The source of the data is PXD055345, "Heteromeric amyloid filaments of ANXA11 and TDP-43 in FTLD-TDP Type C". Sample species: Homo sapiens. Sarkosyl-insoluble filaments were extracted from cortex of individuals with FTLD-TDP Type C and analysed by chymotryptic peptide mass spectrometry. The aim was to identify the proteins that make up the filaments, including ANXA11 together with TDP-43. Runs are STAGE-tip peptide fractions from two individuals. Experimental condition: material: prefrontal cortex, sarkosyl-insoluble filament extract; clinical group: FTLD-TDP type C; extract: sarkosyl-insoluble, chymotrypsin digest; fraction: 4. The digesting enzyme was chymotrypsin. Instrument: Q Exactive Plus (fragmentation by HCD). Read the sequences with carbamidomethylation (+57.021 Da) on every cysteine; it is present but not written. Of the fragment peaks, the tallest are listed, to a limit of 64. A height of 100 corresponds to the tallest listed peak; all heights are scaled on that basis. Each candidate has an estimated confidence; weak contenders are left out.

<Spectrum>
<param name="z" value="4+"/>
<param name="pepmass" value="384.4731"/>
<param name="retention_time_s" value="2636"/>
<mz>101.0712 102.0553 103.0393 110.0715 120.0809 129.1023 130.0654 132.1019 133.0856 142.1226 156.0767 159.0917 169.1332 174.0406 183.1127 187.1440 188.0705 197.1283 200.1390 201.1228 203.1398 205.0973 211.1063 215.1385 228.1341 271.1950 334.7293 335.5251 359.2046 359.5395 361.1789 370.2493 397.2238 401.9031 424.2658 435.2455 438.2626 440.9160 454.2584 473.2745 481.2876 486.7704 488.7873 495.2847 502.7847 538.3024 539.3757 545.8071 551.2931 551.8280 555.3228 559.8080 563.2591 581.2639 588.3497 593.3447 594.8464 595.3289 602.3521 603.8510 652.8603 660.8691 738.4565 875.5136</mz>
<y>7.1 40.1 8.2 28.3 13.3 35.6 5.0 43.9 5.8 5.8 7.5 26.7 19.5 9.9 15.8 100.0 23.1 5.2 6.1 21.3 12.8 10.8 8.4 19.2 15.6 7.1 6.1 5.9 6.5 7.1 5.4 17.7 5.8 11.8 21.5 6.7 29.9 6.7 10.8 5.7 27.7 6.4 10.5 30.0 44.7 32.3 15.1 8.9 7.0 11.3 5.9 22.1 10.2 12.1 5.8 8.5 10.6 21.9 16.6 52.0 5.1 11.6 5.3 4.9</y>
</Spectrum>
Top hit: TINPAKRITAHEAL (confidence 90%)
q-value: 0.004; Protein's organism: Homo sapiens; Measured neutral mass: 1533.863 Da
Identified fragments: immonium E at 102.0553 | immonium H at 110.0715 | y1 at 132.1019 | a2 at 187.1440 | b2-H2O at 197.1283 | y2 at 203.1398 | b2 at 215.1385 | b11+++ at 401.9031 | y12+++ at 440.9160 | y10++ at 555.3228 | b11-H2O++ at 593.3447 | y11-H2O++ at 594.8464 | b11++ at 602.3521 | y11++ at 603.8510 | y12++ at 660.8691